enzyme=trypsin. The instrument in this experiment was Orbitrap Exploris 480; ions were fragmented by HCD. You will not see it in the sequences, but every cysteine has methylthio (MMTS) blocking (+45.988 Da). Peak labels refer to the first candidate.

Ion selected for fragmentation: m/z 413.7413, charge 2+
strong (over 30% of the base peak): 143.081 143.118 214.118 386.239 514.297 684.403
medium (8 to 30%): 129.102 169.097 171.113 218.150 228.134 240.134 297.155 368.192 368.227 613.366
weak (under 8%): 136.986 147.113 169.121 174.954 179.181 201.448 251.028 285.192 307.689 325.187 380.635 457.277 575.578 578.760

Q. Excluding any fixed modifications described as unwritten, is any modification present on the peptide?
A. No reportable modification.

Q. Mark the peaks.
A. 147.113 is y1 | 218.150 is y2 | 386.239 is y4 | 457.277 is y5 | 514.297 is y6 | 613.366 is y7 | 684.403 is y8 | 143.081 is b2 | 214.118 is b3 | 129.102 is y1-H2O | 368.227 is y4-H2O | 143.118 is internal AV-CO | 169.097 is internal AP | 171.113 is internal AV | 228.134 is internal AVG | 240.134 is internal APA | 297.155 is internal GAPA | 325.187 is internal VGAP

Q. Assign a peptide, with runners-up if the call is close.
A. AAAVGAPAAK
Estimated confidence: near certain